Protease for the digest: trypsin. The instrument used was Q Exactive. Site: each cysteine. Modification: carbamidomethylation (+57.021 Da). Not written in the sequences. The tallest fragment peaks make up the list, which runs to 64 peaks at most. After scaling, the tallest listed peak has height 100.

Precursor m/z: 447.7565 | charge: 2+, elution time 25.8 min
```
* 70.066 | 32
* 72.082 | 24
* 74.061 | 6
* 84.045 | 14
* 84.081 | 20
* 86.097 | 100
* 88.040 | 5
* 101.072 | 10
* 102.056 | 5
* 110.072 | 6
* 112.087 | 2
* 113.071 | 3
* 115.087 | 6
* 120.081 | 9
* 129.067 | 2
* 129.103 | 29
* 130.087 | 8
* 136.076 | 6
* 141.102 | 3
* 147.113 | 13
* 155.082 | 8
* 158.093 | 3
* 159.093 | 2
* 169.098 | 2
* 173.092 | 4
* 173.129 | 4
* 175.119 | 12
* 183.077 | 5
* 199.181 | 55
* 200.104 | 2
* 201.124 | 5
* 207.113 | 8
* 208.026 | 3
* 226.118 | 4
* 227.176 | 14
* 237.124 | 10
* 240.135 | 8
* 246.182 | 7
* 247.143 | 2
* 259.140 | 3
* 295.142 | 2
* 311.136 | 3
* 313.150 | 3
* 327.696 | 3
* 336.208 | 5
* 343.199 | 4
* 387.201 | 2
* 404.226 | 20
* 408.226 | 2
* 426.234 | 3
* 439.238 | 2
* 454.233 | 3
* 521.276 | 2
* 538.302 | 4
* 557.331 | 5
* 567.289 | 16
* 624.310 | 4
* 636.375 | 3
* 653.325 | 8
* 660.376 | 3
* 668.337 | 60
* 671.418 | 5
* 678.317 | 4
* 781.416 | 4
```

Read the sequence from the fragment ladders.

Taking the precursor at m/z 447.7565 with its charge of 2+, we get a neutral mass of 893.498 Da.

y series (read from the C-terminus; start 19.018, water plus a proton):
y1 175.119: +156.101 = R
y 404.226: +229.107 = a gap (could be Q + T, in either order)
y 567.289: +163.063 = Y
y 668.337: +101.048 = T
y 781.416: +113.079 = L/I
What is left from the last y ion to MH+: 113.09 = L/I

Together the steps give LLTY[229.107 Da]R, with each open stretch written as its mass. L is written for L/I.

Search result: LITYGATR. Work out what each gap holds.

- GAT: calculated 229.106, observed 229.107
Total: 893.497 Da calculated, 893.498 Da from the precursor.

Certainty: 99%
Annotation: 74.061 = imm. T, 86.097 = imm. L/I, 101.072 = internal GA-CO, 112.087 = imm. R-NH3, 129.067 = internal GA, 136.076 = imm. Y, 155.082 = internal AT-H2O, 158.093 = y1-NH3, 173.092 = internal AT, 175.119 = y1, 199.181 = a2, 227.176 = b2, 259.140 = y2-NH3, 387.201 = y4-NH3, 404.226 = y4, 439.238 = precursor-NH3(2+), 567.289 = y5, 668.337 = y6, 781.416 = y7